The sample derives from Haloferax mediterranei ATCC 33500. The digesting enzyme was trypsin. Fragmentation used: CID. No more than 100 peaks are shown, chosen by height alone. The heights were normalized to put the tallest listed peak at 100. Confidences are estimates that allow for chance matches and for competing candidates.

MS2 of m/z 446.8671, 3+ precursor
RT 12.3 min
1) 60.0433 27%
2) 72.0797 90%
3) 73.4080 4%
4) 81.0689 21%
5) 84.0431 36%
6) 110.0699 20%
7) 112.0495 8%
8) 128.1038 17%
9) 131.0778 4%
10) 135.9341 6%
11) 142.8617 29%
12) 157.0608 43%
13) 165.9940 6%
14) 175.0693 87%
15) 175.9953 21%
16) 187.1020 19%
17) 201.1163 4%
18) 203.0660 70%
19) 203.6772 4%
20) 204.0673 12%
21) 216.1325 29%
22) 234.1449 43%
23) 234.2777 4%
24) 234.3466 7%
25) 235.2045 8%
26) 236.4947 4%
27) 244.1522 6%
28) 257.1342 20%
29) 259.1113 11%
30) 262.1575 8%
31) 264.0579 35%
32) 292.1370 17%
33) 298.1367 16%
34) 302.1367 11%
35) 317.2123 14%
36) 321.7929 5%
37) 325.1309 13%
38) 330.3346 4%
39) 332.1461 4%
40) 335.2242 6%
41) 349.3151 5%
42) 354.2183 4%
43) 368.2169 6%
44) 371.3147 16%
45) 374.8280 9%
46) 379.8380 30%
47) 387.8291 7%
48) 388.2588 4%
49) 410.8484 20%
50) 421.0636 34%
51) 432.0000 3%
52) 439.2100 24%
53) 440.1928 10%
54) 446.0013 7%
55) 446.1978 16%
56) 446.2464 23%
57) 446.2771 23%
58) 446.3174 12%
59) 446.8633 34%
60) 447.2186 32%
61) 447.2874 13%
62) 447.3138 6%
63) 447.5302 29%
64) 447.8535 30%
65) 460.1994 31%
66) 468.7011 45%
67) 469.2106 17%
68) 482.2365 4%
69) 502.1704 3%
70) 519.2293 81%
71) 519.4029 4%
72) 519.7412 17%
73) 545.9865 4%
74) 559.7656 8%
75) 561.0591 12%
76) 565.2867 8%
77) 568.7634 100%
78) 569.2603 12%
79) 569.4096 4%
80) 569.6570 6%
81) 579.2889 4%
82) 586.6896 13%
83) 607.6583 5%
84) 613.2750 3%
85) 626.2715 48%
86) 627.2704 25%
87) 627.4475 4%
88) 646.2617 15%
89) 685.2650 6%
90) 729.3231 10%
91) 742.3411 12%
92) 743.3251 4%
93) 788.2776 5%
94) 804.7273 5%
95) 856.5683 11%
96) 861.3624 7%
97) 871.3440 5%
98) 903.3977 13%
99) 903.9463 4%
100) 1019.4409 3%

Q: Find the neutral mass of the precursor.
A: It is 1337.579 Da, since (m/z − 1.00728) × 3 gives that value.

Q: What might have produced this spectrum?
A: SDVTGHEYTDSK
Assignment confidence: high, 99%
Also possible: none found

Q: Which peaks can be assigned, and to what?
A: a1 = 60.04; immonium V = 72.08; immonium E-18 = 84.04; immonium H = 110.07; a2 = 175.07; b2 = 203.07; b2 iso1 = 204.07; y2-18 = 216.13; y2 = 234.14; y5-18^2 = 298.14; b3 = 302.14; y3-17 = 332.15; y7^2 = 440.19; precursor^3 = 446.86; b5 = 460.20; y8^2 = 468.70; y9^2 = 519.23; y10-18^2 = 559.77; y10^2 = 568.76; y10^2 iso1 = 569.26; y5 = 613.28; y11^2 = 626.27; y7-18 = 861.36; b8-18 = 871.34; y9-18 = 1019.44

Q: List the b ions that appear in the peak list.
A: b2, b3 and b5.

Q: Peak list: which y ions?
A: y2, y5, y7, y8, y9, y10 and y11.

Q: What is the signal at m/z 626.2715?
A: Assignment for m/z 626.2715: y11^2, i.e. the last 11 residues (DVTGHEYTDSK), charge 2+.